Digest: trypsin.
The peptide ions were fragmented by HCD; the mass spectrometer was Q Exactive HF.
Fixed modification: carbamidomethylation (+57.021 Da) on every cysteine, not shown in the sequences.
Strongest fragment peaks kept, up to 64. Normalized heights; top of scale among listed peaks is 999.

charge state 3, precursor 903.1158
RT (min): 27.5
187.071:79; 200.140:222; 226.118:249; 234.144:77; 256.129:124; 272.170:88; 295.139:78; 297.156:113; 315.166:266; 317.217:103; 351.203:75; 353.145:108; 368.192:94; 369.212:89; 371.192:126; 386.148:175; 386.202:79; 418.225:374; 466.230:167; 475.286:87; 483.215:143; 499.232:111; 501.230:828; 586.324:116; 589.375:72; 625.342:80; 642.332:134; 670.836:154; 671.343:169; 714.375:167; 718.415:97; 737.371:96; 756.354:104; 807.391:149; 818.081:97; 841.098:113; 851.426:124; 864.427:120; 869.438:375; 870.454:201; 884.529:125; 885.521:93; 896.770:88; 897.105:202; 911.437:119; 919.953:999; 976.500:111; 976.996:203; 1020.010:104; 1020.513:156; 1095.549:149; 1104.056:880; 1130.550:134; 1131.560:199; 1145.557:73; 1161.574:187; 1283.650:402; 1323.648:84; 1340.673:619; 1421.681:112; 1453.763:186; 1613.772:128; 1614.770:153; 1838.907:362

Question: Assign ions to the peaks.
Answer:
| m/z | ion |
|---|---|
| 187.071 | b2 |
| 200.140 | internal AK |
| 226.118 | internal PQ |
| 234.144 | y2 |
| 256.129 | internal PAS |
| 297.156 | internal PAQ |
| 315.166 | internal DAK |
| 368.192 | b4-H2O |
| 369.212 | internal PASL |
| 386.148 | internal PQC |
| 386.202 | b4 |
| 418.225 | y4 |
| 483.215 | b5-H2O |
| 499.232 | internal LPQC |
| 501.230 | b5 |
| 642.332 | y12++ |
| 670.836 | y13++ |
| 671.343 | y13++ isotope |
| 714.375 | y7 |
| 756.354 | b8 |
| 807.391 | y15++ |
| 841.098 | y24+++ |
| 851.426 | b9-H2O |
| 869.438 | b9 |
| 897.105 | p-H2O+++ |
| 911.437 | y17-NH3++ |
| 919.953 | y17++ |
| 976.500 | y18++ |
| 976.996 | y18++ isotope |
| 1020.010 | y19++ |
| 1020.513 | y19++ isotope |
| 1095.549 | y21-NH3++ |
| 1104.056 | y21++ |
| 1145.557 | b22++ |
| 1161.574 | y22++ |
| 1283.650 | y12 |
| 1323.648 | y13-NH3 |
| 1340.673 | y13 |
| 1453.763 | y14 |
| 1613.772 | y15 |
| 1614.770 | y15 isotope |
| 1838.907 | y17 |

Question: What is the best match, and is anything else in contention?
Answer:
1. ADAKDPASLPQCLGPGCVRPAQPSSK - fairly high